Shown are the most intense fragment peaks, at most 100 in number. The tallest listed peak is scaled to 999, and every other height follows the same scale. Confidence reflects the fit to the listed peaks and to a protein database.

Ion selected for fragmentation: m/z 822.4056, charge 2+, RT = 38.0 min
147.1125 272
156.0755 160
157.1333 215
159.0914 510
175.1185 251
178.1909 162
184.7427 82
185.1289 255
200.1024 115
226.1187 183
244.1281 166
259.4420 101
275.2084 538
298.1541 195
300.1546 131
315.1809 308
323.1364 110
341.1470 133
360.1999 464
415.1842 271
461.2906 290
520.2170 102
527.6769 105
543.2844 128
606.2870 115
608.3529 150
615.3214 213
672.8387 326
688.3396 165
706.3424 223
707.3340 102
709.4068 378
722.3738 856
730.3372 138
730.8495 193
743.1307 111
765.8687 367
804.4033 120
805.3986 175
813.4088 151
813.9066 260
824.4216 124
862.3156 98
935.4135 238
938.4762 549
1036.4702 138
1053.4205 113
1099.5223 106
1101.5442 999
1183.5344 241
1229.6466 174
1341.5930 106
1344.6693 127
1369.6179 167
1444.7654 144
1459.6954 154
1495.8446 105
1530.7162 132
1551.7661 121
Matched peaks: 147.11 y1+, 275.21 y2+, 1229.65 y10+, 615.32 y10++, 1344.67 y11+, 672.84 y11++, 1459.70 y12+, 730.34 y12++, 185.13 b2+, 300.15 b3+, 415.18 b4+, 1369.62 b12+, 157.13 a2+, 813.41 parent-H2O++, 813.91 parent-NH3++
Top candidate: AIDDNQEM(+15.99)PPNKKK (90%)
Chemical formula: C68H114N20O25S; Theoretical neutral mass: 1642.7985 Da; Error: -1.1 ppm; Intensity explained: 26%; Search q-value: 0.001; From protein: THO complex subunit 2 (THOC2, Q8NI27); Residues: 912-925; Neutral mass: 1642.797 Da; Order not shown by the fragments: A1-I2, N5-K12

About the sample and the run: Species of origin: Homo sapiens. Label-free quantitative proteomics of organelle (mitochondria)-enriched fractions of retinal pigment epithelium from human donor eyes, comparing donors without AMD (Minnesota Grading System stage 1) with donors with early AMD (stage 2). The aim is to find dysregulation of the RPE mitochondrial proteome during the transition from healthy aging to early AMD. Conditions of this sample: material: retinal pigment epithelium, organelle-enriched fraction; clinical group: no AMD (Minnesota Grading System stage 1). Digestion of the proteins employed trypsin. The mass spectrometer used for acquisition was Orbitrap Fusion Lumos.